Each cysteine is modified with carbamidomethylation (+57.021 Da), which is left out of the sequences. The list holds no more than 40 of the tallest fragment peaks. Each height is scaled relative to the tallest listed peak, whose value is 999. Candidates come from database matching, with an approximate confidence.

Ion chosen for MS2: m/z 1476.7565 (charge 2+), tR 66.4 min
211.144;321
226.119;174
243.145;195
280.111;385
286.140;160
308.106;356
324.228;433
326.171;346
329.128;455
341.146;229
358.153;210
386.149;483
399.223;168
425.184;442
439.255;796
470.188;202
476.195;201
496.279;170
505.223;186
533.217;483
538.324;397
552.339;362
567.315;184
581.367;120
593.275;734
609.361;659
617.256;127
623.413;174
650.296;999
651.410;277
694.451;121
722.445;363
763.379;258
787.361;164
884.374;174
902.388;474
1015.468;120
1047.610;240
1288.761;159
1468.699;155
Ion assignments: 650.30 y6, 439.26 internal PIID, 593.28 y5, 609.36 internal PIIDVA, 386.15 internal GPAC, 329.13 internal PAC, 425.18 y3, 324.23 b3, 538.32 internal PIIDV, 722.45 b7, 552.34 b5, 326.17 internal PLD, 211.14 b2, 651.41 b6, 763.38 y7, 1047.61 b10, 341.15 internal PDQ, 470.19 internal PDQE, 476.20 internal PACF, 567.32 internal PLDIGA, 623.41 a6, 226.12 internal GAP, 496.28 internal PLDIG, 399.22 internal IDVA, 286.14 internal DVA, 1288.76 b13, 617.26 internal PDQEF, 694.45 a7
Possible sequences:
1) LPIIDVAPLDIGAPDQEFGLDIGPACFV (0.90)
Modifications: only the fixed ones
Formula: C136H210N30O41S
Source protein: Collagen alpha-1(I) chain (Col1a1, P11087)
Location: 1426-1453
Organism: Mus musculus
Neutral mass: 2951.498 Da

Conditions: The sample material stems from Mus musculus. Experimental condition: strain: C57BL/6; material: knee joint cartilage; health: osteoarthritis (anterior cruciate ligament transection). Digest: trypsin. The instrument used was Q Exactive HF.